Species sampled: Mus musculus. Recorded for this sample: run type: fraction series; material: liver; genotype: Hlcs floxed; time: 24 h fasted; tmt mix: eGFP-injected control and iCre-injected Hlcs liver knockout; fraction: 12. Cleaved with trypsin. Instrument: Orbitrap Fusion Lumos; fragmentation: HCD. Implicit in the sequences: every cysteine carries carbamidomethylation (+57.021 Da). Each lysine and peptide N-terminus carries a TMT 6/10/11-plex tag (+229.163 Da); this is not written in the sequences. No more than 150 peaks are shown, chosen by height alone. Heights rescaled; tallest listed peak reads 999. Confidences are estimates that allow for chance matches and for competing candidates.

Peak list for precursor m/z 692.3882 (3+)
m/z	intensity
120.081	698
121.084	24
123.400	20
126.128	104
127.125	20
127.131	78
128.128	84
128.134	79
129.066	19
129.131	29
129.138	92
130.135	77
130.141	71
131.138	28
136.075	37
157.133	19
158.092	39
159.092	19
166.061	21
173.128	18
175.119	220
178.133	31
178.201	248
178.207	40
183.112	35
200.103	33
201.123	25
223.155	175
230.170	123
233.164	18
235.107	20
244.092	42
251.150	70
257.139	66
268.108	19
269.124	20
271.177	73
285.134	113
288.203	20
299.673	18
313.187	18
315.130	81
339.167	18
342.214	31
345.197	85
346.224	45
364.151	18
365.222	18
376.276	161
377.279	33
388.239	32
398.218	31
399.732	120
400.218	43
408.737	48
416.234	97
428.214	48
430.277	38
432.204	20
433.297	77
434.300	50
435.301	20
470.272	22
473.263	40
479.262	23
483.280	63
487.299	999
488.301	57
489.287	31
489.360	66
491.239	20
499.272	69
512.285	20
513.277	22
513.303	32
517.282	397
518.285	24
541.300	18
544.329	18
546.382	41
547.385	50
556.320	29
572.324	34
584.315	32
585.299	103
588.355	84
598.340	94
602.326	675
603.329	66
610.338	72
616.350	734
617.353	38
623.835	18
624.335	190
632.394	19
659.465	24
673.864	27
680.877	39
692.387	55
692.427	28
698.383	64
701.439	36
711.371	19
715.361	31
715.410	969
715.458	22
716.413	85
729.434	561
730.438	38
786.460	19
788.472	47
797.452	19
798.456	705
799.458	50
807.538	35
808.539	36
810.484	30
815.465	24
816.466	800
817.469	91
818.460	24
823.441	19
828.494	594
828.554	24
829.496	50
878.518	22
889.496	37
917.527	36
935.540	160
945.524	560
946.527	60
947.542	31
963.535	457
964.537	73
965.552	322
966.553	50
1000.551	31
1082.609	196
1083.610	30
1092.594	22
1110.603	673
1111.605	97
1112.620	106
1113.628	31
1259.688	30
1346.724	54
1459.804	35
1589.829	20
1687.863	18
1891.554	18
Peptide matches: {"DATVLSFFHILN[Deamidated]GAALR": 0.99}
Modifications: deamidation on N12
Formula: C93[13C]4H152N23[15N]O26
Precursor mass error: +0.7 ppm
Bond coverage: 15 of 16
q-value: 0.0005
From protein: Leucine-rich PPR motif-containing protein, mitochondrial (Lrpprc, Q6PB66)
Order not shown by the fragments: none
Peak annotations:
175.119 → y1
288.203 → y2
430.277 → y4
487.299 → y5
602.326 → y6
715.410 → y7
828.494 → y8
965.552 → y9
483.280 → y9++
1112.620 → y10
1259.688 → y11
1346.724 → y12
673.864 → y12++
1459.804 → y13
345.197 → b1
416.234 → b2
517.282 → b3
616.350 → b4
729.434 → b5
816.466 → b6
963.535 → b7
1110.603 → b8
624.335 → b9++
680.877 → b10++
823.441 → b13++
158.092 → y1-NH3
271.177 → y2-NH3
342.214 → y3-NH3
470.272 → y5-NH3
585.299 → y6-NH3
698.383 → y7-NH3
499.272 → b3-H2O
598.340 → b4-H2O
798.456 → b6-H2O
945.524 → b7-H2O
1092.594 → b8-H2O
388.239 → a2
489.287 → a3
588.355 → a4
701.439 → a5
788.472 → a6
935.540 → a7
1082.609 → a8
692.387 → precursor+++
129.066 → int(GA)
173.128 → int(TV-CO)
183.112 → int(TV-H2O)
200.103 → int(GAA)
201.123 → int(TV)
223.155 → int(HI-CO)
235.107 → int(SF)
244.092 → int(N[Deamidated]GA)
251.150 → int(HI)
257.139 → int(FH-CO)
285.134 → int(FH)
313.187 → int(GAAL)
315.130 → int(N[Deamidated]GAA)
398.218 → int(FHI)
432.204 → int(FFH)
479.262 → int(HILN[Deamidated])
120.081 → immonium F
230.170 → intact tag
126.128 → reporter ion
127.125 → reporter ion
127.131 → reporter ion
128.128 → reporter ion
128.134 → reporter ion
129.131 → reporter ion
129.138 → reporter ion
130.135 → reporter ion
130.141 → reporter ion
131.138 → reporter ion
121.084 → immonium F M+1
488.301 → y5 M+1
518.285 → b3 M+1
603.329 → y6 M+1
617.353 → b4 M+1
716.413 → y7 M+1
730.438 → b5 M+1
799.458 → b6-H2O M+1
817.469 → b6 M+1
829.496 → y8 M+1
946.527 → b7-H2O M+1
964.537 → b7 M+1
966.553 → y9 M+1
1083.610 → a8 M+1
1111.605 → b8 M+1
1113.628 → y10 M+1